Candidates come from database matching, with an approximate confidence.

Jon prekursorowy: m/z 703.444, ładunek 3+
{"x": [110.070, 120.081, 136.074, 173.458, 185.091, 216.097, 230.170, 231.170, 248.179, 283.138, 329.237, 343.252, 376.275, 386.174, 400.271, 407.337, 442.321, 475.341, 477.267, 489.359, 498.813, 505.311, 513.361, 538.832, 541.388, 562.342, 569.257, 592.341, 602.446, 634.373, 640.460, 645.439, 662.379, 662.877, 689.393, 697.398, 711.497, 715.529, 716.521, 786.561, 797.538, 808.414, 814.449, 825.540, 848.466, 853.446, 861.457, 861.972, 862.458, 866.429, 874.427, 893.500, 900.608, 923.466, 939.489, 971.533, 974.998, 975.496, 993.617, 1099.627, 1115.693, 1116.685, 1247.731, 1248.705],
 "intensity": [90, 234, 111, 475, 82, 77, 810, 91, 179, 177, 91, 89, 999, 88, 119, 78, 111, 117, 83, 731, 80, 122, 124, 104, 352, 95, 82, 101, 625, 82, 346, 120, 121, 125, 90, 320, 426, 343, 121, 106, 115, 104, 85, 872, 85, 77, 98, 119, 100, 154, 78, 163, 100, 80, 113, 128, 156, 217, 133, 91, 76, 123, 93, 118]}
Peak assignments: int. NT (216.097) | tag ion (230.170) | tag ion+i (231.170) | int. ANP (283.138) | b1 (329.237) | y1 (376.275) | b2 (442.321) | y2 (489.359) | b3 (541.388) | y3 (602.446) | b4 (640.460) | b5 (711.497) | y4 (715.529) | y5 (786.561) | a6 (797.538) | b6 (825.540) | y6 (900.608) | b8 (993.617) | y8 (1115.693)
Best hit: [+229.1629]-VLVVANPANTNALILK[+229.1629] 0.99
Modifications: a TMT 6/10/11-plex tag on the N-terminus and a TMT 6/10/11-plex tag on K16
Chemical formula: C91[13C]8H172N22[15N]2O25
Calculated monoisotopic mass: 2107.3135 Da
Cleavages seen: 13 of 15

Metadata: The sample was obtained from Arabidopsis thaliana. The sample: material: seedling. The proteins had been digested by trypsin. Instrument = Q Exactive; fragmentation = HCD.